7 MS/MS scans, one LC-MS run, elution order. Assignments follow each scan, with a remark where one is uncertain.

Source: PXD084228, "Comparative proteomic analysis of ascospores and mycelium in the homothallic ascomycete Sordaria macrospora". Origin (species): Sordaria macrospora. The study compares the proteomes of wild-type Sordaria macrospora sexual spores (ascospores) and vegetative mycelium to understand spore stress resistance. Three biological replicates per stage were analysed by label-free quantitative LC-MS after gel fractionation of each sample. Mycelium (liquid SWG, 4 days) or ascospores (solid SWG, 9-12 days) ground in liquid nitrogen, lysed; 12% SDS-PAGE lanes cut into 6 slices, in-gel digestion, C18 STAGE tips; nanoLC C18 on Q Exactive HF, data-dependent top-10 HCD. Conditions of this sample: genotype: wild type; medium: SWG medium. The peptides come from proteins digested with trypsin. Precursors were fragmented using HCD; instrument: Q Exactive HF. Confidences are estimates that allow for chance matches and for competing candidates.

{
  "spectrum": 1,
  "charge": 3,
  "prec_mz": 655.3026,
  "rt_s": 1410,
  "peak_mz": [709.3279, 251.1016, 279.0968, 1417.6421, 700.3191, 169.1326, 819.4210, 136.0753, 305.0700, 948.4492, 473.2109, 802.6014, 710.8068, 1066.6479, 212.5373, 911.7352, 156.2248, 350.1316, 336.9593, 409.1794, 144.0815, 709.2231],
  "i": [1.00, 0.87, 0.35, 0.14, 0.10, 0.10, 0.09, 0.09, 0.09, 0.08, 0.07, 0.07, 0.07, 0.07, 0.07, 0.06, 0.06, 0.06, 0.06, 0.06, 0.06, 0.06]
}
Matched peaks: 819.4210: y8, 948.4492: y9, 1417.6421: y14, 709.3279: y14++, 279.0968: b2, 350.1316: b3, 700.3191: b7, 251.1016: a2, 136.0753: imm. Y
Top candidate: DYAPVPGGEEEGTAKGEEK at M+1, probability 90%
Modifications: none; Elemental formula: C83H127N21O34; Theoretical neutral mass: 1961.8854 Da; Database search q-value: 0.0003; Organism: Sordaria macrospora

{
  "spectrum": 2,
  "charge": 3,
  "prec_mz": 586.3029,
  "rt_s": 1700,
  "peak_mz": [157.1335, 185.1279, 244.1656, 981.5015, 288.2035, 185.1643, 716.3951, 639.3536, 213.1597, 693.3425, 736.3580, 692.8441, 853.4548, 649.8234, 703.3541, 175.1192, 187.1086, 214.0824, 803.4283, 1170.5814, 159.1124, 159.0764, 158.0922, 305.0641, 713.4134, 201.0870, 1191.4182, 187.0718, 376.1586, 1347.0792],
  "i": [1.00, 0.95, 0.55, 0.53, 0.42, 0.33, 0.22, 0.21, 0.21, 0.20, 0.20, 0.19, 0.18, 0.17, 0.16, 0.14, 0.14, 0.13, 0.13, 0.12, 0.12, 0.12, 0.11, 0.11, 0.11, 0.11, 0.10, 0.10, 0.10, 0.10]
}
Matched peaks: 175.1192: y1, 288.2035: y2, 716.3951: y6, 853.4548: y7, 981.5015: y9, 692.8441: y14++, 736.3580: y15++, 185.1279: b2, 158.0922: y1-NH3, 157.1335: a2, 159.0764: int. AS, 159.1124: int. VS-CO, 185.1643: int. LV-CO, 187.1086: int. VS, 201.0870: int. EA, 213.1597: int. LV, 693.3425: y14++ 13C
Top candidate: ALVSSGASTGAHEAVELR at M+2, probability 90%
Modifications: none; Elemental formula: C73H123N23O27; Theoretical neutral mass: 1753.8959 Da; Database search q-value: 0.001; Organism: Sordaria macrospora

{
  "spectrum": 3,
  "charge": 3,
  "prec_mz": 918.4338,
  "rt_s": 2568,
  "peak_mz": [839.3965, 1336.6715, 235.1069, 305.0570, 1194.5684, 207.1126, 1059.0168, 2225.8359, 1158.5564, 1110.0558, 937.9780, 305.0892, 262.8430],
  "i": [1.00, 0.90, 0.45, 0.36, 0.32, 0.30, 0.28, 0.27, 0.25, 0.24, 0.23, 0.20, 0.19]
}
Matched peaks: 839.3965: y9, 1194.5684: y12, 1059.0168: y21++, 235.1069: b2, 207.1126: a2
Top candidate: YAANDTGNATISEHLQNIGGTGGTYAR at M+1, probability 50% or YAAN[Deamidated]DTGNATISEHLQNIGGTGGTYAR, probability 10%
A deamidated peptide is hard to tell from a heavier isotope of the unmodified one.

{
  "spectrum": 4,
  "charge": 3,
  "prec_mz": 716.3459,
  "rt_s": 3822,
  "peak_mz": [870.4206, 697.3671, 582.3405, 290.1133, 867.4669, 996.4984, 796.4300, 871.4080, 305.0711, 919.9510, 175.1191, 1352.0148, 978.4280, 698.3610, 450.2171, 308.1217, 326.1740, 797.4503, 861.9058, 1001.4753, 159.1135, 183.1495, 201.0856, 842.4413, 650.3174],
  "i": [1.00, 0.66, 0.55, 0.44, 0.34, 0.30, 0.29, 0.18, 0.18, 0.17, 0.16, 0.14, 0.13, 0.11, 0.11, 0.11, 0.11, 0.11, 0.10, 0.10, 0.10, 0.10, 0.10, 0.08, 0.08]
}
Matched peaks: 175.1191: y1, 582.3405: y4, 697.3671: y5, 796.4300: y6, 867.4669: y7, 996.4984: y8, 870.4206: y15++, 919.9510: y16++, 1001.4753: y17++, 308.1217: b3, 978.4280: b9, 861.9058: y15-NH3++, 290.1133: b3-H2O, 201.0856: int. AE
Top candidate: GSYVGNREDTAEAVDFFLR at M+1, probability 99%
Modifications: none; Elemental formula: C94H140N26O32; Theoretical neutral mass: 2145.0127 Da; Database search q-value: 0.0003; Organism: Sordaria macrospora

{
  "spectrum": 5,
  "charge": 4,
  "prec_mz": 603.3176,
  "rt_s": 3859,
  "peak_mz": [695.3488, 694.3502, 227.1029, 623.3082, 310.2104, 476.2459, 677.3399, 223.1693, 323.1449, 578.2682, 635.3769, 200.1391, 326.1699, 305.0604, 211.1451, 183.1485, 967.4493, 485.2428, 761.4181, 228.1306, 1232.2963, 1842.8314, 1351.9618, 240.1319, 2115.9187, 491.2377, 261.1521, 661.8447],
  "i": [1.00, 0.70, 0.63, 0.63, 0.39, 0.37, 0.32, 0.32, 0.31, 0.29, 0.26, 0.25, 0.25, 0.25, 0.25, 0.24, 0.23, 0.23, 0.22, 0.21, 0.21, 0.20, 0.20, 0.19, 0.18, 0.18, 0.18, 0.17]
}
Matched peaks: 261.1521: y2, 476.2459: y5, 623.3082: y6, 694.3502: y7, 967.4493: y10, 323.1449: b3, 695.3488: b7, 491.2377: b5-H2O, 578.2682: b6-H2O, 677.3399: b7-H2O, 183.1485: int. PL-CO, 211.1451: int. PL, 227.1029: int. PE, 310.2104: int. VPL, 326.1699: int. VPE, 635.3769: int. PEVPLV
Top candidate: GHQVSSVPEVPLVIDSAAFSGANK at M+1, probability 90%
Modifications: none; Elemental formula: C106H169N29O35; Theoretical neutral mass: 2408.2336 Da; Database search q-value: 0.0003; Organism: Sordaria macrospora

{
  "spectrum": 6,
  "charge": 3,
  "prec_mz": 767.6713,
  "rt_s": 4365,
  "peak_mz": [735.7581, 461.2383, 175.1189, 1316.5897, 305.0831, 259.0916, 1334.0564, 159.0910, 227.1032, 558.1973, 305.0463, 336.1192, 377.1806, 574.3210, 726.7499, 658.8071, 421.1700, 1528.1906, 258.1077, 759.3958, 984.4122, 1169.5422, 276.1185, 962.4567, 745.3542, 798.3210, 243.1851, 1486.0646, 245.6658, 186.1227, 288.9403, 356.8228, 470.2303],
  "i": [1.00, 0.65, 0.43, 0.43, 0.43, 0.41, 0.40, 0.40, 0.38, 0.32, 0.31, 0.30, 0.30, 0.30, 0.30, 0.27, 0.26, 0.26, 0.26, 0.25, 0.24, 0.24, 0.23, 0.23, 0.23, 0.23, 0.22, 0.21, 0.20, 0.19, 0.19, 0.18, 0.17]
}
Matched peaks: 276.1185: y2, 461.2383: y4, 574.3210: y5, 759.3958: y7, 1316.5897: y12, 658.8071: y12++, 421.1700: b4, 798.3210: b7, 984.4122: b8, 258.1077: y2-H2O, 259.0916: y2-NH3, 336.1192: int. GYD, 159.0910: imm. W
Top candidate: DTFGYDVWPEESDGQLGKQE at M+1, probability 90%
Modifications: none; Elemental formula: C101H142N24O38; Theoretical neutral mass: 2298.9917 Da; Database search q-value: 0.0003; Organism: Sordaria macrospora

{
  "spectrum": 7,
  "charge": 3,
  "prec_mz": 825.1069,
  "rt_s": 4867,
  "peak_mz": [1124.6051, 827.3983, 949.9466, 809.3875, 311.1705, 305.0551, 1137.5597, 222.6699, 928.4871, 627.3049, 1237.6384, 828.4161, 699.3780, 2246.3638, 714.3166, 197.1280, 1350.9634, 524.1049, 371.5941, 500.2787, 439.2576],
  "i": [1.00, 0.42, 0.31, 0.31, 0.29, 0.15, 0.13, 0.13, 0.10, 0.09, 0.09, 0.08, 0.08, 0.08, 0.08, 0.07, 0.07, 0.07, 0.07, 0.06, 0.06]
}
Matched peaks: 500.2787: y4, 699.3780: y6, 928.4871: y8, 1124.6051: y10, 714.3166: b6, 827.3983: b7, 1137.5597: b10, 809.3875: b7-H2O, 197.1280: int. PV, 311.1705: int. PVN
Top candidate: H[Carbamidomethyl]LGFDSIPVNVIPVTQAQPVER, probability 15% or [Carbamidomethyl]-HLGFDSIPVNVIPVTQAQPVER, probability 15% or HLGFD[Carbamidomethyl]SIPVNVIPVTQAQPVER, probability 5%
Too few site-determining ions to place the modification firmly.